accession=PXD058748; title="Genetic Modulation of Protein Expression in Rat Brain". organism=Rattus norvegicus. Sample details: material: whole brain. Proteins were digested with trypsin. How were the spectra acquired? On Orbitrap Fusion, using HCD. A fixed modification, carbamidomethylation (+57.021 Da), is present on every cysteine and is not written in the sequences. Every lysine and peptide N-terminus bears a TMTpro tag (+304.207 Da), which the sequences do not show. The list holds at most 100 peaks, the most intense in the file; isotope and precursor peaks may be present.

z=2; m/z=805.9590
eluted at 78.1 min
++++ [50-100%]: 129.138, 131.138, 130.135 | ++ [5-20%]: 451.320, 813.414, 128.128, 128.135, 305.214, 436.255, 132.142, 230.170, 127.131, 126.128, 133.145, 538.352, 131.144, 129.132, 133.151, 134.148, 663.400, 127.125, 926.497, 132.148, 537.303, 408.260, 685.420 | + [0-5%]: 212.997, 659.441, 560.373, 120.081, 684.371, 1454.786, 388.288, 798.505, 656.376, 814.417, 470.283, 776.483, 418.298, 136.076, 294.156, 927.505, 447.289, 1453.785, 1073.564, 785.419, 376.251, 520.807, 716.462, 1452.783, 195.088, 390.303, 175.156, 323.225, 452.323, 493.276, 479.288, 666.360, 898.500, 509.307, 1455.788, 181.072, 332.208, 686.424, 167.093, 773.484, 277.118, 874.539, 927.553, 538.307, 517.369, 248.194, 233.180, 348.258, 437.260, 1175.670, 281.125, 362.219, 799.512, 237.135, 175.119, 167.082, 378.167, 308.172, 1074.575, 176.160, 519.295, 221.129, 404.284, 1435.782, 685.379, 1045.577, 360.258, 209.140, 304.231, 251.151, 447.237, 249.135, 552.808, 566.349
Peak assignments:
- imm. F, 120.081
- reporter ion, 126.128
- reporter ion, 127.125
- reporter ion, 127.131
- reporter ion, 128.128
- reporter ion, 128.135
- reporter ion, 129.132
- reporter ion, 129.138
- reporter ion, 130.135
- reporter ion, 131.138
- reporter ion, 131.144
- reporter ion, 132.142
- reporter ion, 132.148
- reporter ion, 133.145
- reporter ion, 133.151
- reporter ion, 134.148
- FE internal, 277.118
- cleaved tag, 305.214
- TFE internal, 378.167
- a1, 408.260
- b1, 436.255
- b1 M+1, 437.260
- y1, 451.320
- y1 M+1, 452.323
- a2, 509.307
- b2-18, 519.295
- b2, 537.303
- b2 M+1, 538.307
- y2, 538.352
- a3, 656.376
- b3-18, 666.360
- b3, 684.371
- b3 M+1, 685.379
- y3, 685.420
- y3 M+1, 686.424
- a4, 785.419
- y4, 798.505
- y4 M+1, 799.512
- b4, 813.414
- b4 M+1, 814.417
- a5, 898.500
- b5, 926.497
- b5 M+1, 927.505
- y5, 927.553
- a6, 1045.577
- b6, 1073.564
- b6 M+1, 1074.575
- y7, 1175.670
Best candidate: MTFELFSK
Confidence: 99%
Could also be: none in contention
Modifications: only the fixed ones; Formula: C63[13C]14H121N11[15N]4O19S; Calculated monoisotopic mass: 1609.9035 Da; Mass error: -0.0 ppm; Intensity explained: 83%; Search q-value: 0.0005; Protein: Glutathione S-transferase omega-1 (Gsto1, Q9Z339); Position in protein: 115-122; Species: Rattus norvegicus; Observed mass: 1609.903 Da